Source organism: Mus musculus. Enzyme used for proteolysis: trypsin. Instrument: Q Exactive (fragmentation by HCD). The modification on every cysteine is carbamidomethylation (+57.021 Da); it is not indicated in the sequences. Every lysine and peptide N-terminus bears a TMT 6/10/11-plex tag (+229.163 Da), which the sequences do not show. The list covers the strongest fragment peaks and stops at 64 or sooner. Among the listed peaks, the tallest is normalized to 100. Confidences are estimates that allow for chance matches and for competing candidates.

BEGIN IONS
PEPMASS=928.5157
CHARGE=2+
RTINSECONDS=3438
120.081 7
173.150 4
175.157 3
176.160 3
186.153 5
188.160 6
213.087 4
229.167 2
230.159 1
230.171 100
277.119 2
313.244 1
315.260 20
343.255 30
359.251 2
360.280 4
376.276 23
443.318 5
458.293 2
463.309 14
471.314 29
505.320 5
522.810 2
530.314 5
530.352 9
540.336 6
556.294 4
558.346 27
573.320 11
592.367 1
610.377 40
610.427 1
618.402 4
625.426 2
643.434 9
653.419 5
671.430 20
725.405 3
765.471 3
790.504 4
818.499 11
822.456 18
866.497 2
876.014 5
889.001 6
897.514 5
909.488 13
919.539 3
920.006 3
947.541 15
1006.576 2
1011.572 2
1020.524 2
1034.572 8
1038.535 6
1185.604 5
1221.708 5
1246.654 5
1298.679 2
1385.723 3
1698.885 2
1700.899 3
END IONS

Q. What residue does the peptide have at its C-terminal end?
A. It is lysine (K).

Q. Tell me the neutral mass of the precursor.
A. Neutral mass: 1855.017 Da; formula: (m/z − 1.00728) × 2.

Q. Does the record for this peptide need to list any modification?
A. No modifications to list.

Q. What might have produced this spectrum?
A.
1) LQSLFESPDFSK: very strong

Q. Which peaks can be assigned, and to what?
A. 120.081 imm. F; 213.087 int(PD); 230.171 cleaved tag; 277.119 int(FE); 315.260 a1; 343.255 b1; 359.251 y1-NH3; 376.276 y1; 443.318 a2; 463.309 y2; 471.314 b2; 530.352 a3; 540.336 b3-H2O; 558.346 b3; 592.367 y3-H2O; 610.377 y3; 643.434 a4; 653.419 b4-H2O; 671.430 b4; 725.405 y4; 790.504 a5; 818.499 b5; 822.456 y5; 909.488 y6; 920.006 p-NH3^2; 947.541 b6; 1006.576 a7; 1020.524 y7-H2O; 1034.572 b7; 1038.535 y7; 1185.604 y8; 1246.654 b9; 1298.679 y9; 1385.723 y10